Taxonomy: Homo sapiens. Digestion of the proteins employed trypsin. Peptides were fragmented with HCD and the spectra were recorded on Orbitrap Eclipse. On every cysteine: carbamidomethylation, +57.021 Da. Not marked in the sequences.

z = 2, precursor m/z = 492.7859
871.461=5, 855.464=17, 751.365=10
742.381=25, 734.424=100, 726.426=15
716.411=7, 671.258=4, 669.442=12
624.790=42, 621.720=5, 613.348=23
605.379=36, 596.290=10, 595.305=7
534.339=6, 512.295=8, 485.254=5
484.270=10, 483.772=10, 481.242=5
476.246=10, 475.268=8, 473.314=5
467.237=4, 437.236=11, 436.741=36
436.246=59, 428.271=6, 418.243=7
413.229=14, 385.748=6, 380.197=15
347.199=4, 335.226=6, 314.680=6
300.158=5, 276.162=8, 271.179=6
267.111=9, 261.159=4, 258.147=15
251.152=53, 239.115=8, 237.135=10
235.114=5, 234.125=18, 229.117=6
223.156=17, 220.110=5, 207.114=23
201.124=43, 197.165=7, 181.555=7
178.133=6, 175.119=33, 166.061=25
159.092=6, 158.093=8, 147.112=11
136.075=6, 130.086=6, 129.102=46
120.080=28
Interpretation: LHEAVFLR, very strong, 99%
Modified residues: none | Elemental formula: C46H73N13O11 | Theoretical neutral mass: 983.5553 Da | Matched intensity: 42% | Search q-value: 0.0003 | Observed mass: 983.557 Da | Order not fixed by the main ion series: V5-L7
Interpreted peaks: 120.08 is Imm-F, 158.09 is y1-NH3, 175.12 is y1, 223.16 is a2, 239.12 is int(HE-CO), 251.15 is b2, 261.16 is int(FL), 267.11 is int(HE), 271.18 is y2-NH3, 300.16 is int(EAV), 380.20 is b3, 418.24 is y3-NH3, 436.25 is y7^2, 484.27 is precursor-NH3^2, 534.34 is y4, 605.38 is y5, 716.41 is y6-H2O, 734.42 is y6